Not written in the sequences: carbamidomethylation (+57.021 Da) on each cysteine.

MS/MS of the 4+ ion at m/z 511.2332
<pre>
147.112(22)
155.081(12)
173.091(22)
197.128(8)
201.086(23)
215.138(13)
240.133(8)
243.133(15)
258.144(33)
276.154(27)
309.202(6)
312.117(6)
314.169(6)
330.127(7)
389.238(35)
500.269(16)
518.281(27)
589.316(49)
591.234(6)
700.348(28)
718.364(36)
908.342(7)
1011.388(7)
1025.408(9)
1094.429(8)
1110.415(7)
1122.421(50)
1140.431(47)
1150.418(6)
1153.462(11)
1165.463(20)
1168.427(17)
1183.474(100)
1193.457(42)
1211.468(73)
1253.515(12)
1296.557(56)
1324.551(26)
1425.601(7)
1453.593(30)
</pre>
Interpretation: AEDQELESLSAIEAELEK, carrying a calcium ion in place of two protons (+37.947 Da) at an undetermined site
P(correct): 0.90
Other contenders: n/a
From protein: Chromogranin-A (Chga, P26339)
Taxon: Mus musculus
Measured neutral mass: 2040.904 Da
Fragment matches: y_1 at 147.112, y_2 at 276.154, y_3 at 389.238, y_4 at 518.281, y_5 at 589.316, y_6 at 718.364, b_2 at 201.086, b_10 at 1140.431, b_11 at 1211.468, b_12 at 1324.551, b_13 at 1453.593, y_2-H2O at 258.144, y_4-H2O at 500.269, y_6-H2O at 700.348, b_10-H2O at 1122.421, b_11-H2O at 1193.457, a_2 at 173.091, a_11 at 1183.474, a_12 at 1296.557, a_13 at 1425.601, int(EL-CO) at 215.138, int(EL) at 243.133, int(EAE-H2O) at 312.117, int(AIE) at 314.169, int(EAE) at 330.127

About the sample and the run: Material from Mus musculus was analysed. Recorded for this sample: strain: NOD; material: pancreatic islets. Proteins were cut into peptides with trypsin. The instrument used was timsTOF. Processing: isotope clusters collapsed and converted to charge 1; other peaks left as measured.